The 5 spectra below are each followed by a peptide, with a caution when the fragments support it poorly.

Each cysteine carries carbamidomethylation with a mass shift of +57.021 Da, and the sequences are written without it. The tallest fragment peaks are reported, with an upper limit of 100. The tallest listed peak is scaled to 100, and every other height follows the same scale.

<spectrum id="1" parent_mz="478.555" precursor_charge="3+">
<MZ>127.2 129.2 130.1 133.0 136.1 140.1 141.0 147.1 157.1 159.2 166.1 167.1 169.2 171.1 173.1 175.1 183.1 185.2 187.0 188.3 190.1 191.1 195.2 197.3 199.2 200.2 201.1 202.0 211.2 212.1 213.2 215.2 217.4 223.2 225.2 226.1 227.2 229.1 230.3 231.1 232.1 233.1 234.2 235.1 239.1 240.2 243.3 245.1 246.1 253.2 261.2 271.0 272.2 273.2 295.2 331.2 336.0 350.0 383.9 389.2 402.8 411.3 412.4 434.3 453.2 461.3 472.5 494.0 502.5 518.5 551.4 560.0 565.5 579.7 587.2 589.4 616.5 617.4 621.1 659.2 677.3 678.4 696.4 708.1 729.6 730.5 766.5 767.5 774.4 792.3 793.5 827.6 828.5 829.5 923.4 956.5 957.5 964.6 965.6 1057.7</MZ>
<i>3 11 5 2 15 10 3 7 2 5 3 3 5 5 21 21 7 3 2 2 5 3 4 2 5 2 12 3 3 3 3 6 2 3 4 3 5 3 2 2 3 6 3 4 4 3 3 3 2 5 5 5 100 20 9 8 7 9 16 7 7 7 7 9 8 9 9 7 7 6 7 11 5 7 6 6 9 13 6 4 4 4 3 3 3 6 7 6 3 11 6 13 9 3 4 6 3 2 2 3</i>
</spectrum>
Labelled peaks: 175.1 y1; 617.4 y5; 453.2 y8++; 201.1 b3++; 129.2 a1; 272.2 y2 or b2
Candidate: RDEELSSEESPR (75%); or something else (25%)

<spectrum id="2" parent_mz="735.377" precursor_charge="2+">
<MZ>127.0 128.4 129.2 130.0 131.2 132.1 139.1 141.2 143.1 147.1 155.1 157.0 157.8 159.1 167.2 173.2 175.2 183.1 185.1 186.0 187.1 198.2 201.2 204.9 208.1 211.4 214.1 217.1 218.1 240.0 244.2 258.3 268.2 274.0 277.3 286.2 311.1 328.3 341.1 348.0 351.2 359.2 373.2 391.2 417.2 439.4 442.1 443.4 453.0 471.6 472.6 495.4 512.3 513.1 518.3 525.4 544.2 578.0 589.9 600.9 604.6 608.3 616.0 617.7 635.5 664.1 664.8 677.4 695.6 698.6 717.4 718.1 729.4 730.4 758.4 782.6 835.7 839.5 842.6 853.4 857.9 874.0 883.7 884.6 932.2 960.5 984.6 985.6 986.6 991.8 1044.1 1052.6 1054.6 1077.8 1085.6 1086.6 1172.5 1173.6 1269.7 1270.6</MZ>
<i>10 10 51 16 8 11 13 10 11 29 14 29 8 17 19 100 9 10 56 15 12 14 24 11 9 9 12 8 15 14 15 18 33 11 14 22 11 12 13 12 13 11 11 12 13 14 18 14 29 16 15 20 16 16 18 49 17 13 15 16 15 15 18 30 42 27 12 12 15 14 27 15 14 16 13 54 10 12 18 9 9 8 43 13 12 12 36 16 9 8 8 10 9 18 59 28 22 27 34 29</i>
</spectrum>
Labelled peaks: 147.1 y1; 218.1 y2; 608.3 y5; 695.6 y6; 782.6 y7; 883.7 y8; 984.6 y9; 1085.6 y10; 1172.5 y11; 1269.7 y12; 635.5 y12++; 201.2 b2; 129.2 y1-H2O; 677.4 y6-H2O; 183.1 b2-H2O; 173.2 a2; 884.6 y8 M+1; 985.6 y9 M+1; 1086.6 y10 M+1; 1270.6 y12 M+1
Candidate: TVPSTTTSSNYLAK (99%)
Source protein: Ubinuclein-2 (UBN2, Q6ZU65)
Residues the ladder does not order: T1-V2, N10-L12

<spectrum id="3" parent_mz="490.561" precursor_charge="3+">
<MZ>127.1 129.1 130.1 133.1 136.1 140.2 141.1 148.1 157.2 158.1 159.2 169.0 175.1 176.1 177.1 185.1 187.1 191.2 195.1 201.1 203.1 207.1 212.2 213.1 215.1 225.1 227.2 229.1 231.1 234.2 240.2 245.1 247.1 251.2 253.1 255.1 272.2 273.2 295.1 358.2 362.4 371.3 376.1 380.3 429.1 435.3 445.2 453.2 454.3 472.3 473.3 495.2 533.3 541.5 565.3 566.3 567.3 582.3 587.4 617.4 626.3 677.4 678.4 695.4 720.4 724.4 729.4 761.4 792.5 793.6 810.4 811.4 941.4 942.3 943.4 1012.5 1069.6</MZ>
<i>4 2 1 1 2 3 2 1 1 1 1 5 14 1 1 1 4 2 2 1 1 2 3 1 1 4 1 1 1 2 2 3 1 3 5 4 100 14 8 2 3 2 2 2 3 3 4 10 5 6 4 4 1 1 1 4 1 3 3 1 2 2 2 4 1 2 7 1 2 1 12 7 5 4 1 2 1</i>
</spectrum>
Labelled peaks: 175.1 y1; 272.2 y2; 587.4 y5; 724.4 y6; 187.1 b2; 255.1 y2-NH3; 169.0 b2-H2O; 240.2 b3-H2O
Candidate: EGAMDELHSLDPR (99%)
Source protein: Serine/threonine-protein kinase tousled-like 1 (TLK1, Q9UKI8)
Residues the ladder does not order: E1-G2, A3-L7, S9-D11

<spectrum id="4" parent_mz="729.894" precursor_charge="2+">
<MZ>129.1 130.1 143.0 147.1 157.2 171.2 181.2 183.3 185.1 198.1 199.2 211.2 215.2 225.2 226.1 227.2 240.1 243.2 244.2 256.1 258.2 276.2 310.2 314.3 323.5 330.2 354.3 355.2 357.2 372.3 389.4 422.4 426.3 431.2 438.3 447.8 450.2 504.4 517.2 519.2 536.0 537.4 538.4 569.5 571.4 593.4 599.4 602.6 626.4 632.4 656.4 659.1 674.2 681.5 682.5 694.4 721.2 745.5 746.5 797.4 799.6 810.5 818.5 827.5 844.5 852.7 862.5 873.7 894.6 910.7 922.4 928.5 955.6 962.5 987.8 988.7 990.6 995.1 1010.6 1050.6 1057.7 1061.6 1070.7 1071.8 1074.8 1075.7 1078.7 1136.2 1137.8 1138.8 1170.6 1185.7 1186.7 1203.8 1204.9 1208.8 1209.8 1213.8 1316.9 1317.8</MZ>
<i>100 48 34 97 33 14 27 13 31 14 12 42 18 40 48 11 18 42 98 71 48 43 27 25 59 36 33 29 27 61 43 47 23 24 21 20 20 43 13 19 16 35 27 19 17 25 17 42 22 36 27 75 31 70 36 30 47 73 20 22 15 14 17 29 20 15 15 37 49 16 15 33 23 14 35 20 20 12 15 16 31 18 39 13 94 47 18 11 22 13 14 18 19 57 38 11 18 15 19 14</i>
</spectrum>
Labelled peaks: 147.1 y1; 276.2 y2; 519.2 y5; 632.4 y6; 745.5 y7; 244.2 b2; 357.2 b3; 599.4 b5; 827.5 b7; 129.1 y1-H2O; 226.1 b2-H2O; 922.4 b8-H2O; 571.4 a5; 721.2 precursor-H2O++; 746.5 y7 M+1
Candidate: ENLNKDLLTAAEK (98%)
Source protein: Kynurenine 3-monooxygenase (KMO, O15229)
Residues the ladder does not order: E1-N2, N4-K5, T9-A11

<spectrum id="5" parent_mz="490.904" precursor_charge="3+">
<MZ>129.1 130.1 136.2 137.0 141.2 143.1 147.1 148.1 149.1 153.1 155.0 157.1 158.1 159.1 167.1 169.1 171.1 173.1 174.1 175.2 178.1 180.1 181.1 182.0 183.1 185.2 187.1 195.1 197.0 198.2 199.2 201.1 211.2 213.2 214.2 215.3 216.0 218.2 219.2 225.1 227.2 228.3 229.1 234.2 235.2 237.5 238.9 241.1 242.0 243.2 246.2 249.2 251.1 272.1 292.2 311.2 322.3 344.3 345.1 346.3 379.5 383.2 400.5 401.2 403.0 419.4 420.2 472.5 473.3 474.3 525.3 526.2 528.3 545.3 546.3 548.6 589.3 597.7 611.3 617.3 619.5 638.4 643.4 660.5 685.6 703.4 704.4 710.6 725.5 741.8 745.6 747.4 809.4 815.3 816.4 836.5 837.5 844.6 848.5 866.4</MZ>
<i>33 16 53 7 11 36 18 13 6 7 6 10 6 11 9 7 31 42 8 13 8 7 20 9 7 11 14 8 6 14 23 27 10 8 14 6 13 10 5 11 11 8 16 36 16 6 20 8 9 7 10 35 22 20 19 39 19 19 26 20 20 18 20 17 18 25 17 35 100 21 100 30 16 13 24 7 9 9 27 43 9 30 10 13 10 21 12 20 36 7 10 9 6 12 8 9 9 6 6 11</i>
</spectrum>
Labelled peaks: none made
Candidate: unknown

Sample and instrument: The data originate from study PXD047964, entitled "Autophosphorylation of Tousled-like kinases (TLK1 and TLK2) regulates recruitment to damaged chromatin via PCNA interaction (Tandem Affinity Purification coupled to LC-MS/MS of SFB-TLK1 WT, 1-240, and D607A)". Sample: Homo sapiens. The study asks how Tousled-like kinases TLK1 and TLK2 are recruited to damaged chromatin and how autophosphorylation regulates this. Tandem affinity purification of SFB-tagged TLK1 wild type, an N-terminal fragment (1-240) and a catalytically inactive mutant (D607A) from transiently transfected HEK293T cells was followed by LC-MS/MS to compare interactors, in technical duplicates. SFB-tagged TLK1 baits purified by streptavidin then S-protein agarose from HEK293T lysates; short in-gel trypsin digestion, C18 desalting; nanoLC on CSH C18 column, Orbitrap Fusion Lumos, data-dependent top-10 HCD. Sample details: strain: HEK293T; material: cells; treatment: tandem affinity purification with SFB-TLK1 bait; extract: streptavidin and S-protein affinity purified complexes. The digest was prepared with trypsin. The instrument in this experiment was Orbitrap Fusion Lumos. Fragments were measured at unit resolution, so match them within 0.5 m/z.